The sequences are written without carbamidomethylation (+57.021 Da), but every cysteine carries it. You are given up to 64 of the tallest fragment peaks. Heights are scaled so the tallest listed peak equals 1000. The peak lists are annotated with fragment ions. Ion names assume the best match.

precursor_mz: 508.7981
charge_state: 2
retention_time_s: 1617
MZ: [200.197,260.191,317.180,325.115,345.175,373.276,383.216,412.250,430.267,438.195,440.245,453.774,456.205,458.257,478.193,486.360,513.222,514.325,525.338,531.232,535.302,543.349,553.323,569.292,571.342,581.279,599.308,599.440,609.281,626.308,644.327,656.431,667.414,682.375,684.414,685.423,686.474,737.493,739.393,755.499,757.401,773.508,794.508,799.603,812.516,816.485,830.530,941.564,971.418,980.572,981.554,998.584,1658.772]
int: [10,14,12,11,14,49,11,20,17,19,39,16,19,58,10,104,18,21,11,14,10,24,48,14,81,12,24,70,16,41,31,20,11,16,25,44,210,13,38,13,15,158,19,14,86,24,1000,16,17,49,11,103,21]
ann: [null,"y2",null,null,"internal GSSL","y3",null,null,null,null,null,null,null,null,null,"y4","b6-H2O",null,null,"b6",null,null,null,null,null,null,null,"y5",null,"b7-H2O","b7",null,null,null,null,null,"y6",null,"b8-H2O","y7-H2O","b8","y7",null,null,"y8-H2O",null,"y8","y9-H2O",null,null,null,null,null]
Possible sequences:
1. GEGSSLILIK (99%)
Mods: none
Chemical formula: C45H81N11O15
Monoisotopic mass: 1015.5914 Da
Matched intensity: 68%
Measured neutral mass: 1015.582 Da
Order not shown by the fragments: G1-E2, I9-K10

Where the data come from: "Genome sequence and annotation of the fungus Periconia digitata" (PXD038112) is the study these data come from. Organism of origin: Periconia digitata. Sample details: strain: Y3 (CNCM I-4278); material: mycelium. Peptides were produced with trypsin as the protease. Spectrometer: timsTOF Pro.